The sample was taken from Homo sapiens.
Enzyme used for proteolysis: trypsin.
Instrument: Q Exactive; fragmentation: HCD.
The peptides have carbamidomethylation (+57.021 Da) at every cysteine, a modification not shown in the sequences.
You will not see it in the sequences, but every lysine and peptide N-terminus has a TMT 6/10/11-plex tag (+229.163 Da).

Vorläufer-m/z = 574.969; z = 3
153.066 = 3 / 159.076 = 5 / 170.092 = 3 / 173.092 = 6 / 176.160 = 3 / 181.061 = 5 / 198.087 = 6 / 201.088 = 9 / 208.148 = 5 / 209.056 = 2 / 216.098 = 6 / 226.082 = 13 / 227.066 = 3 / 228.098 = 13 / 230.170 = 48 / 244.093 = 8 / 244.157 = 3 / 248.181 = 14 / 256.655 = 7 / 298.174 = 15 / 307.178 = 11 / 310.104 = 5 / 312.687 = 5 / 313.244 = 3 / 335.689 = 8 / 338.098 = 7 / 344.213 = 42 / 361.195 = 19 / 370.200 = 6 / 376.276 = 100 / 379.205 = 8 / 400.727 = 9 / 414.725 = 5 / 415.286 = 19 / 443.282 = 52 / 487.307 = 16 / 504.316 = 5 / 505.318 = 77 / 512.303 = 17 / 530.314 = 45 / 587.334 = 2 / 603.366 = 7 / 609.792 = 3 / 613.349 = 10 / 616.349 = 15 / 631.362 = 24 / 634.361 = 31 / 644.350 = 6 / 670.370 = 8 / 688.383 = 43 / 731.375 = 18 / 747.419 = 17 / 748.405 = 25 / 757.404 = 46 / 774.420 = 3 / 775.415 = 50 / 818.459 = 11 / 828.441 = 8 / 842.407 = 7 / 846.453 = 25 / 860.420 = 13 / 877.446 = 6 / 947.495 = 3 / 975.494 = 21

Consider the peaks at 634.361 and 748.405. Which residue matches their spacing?
The match is asparagine (N): gap 114.044, residue mass 114.043.

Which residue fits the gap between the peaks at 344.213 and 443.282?
The two peaks differ by 99.069; this matches valine (V), residue mass 99.068.

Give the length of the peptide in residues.
12 residues in total.

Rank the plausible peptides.
1. NVSTGSAENEEK, 99%

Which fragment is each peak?
376.276 y1 | 505.318 y2 | 443.282 b2 | 775.415 b6 | 230.170 intact tag | 757.404 b6-H2O | 530.314 b3 | 688.383 b5 | 344.213 b1 | 634.361 y3 | 846.453 b7 | 748.405 y4 | 631.362 b4 | 975.494 b8 | 415.286 a2 | 731.375 y4-NH3 | 512.303 b3-H2O | 747.419 a6 | 487.307 y2-H2O | 616.349 y3-H2O | 860.420 y5-NH3 | 226.082 int(EN-H2O) | 818.459 a7 | 613.349 b4-H2O | 201.088 int(AE) | 828.441 b7-H2O | 244.093 int(EN) | 670.370 b5-H2O | 603.366 a4 | 877.446 y5 | 198.087 int(GSA-H2O) | 216.098 int(GSA) | 173.092 int(AE-CO) | 159.076 int(TG) | 244.157 y2-H2O(2+) | 947.495 a8

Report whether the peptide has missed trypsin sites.
Missed cleavages: none.

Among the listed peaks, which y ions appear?
y1, y2, y3, y4 and y5.